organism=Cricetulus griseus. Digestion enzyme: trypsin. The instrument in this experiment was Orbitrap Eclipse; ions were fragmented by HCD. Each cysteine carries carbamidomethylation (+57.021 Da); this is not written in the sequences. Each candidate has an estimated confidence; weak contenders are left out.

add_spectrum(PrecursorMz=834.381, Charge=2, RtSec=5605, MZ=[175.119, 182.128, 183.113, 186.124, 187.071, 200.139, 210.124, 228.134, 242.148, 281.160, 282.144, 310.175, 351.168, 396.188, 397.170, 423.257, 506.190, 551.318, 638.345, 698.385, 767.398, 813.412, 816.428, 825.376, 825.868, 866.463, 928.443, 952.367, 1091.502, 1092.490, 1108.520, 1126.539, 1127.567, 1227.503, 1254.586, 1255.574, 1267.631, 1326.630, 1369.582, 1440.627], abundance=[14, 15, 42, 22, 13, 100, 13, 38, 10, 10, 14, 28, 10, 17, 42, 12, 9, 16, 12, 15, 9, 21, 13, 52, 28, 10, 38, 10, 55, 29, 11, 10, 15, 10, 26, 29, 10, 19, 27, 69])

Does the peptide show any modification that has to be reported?
No, there is none to report.

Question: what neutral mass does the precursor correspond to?
With 1.00728 as the proton mass, (m/z − 1.00728) × 2 = 1666.747 Da.

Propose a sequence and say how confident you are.
QVADYYDDFQIYK
Match confidence: near certain, 99%

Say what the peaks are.
200.14 [a(2)], 1440.63 [y(11)], 1091.50 [y(8)], 825.38 [p-H2O++], 397.17 [b(4)-NH3], 228.13 [b(2)], 928.44 [y(7)], 310.18 [y(2)], 825.87 [p-NH3++], 1369.58 [y(10)], 813.41 [y(6)], 396.19 [b(4)-H2O], 551.32 [y(4)], 698.39 [y(5)], 282.14 [b(3)-NH3], 210.12 [b(2)-H2O], 187.07 [internal AD], 423.26 [y(3)], 952.37 [b(8)-H2O], 281.16 [b(3)-H2O], 242.15 [internal QI], 1227.50 [b(10)-H2O], 506.19 [internal DDFQ]

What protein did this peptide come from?
Methionine--tRNA ligase, mitochondrial (Mars2, G3HL10), residues 452 to 464.

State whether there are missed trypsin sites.
None present.

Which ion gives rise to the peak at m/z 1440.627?
The peak at m/z 1440.627 is y(11): the last 11 residues (ADYYDDFQIYK), charge 1+.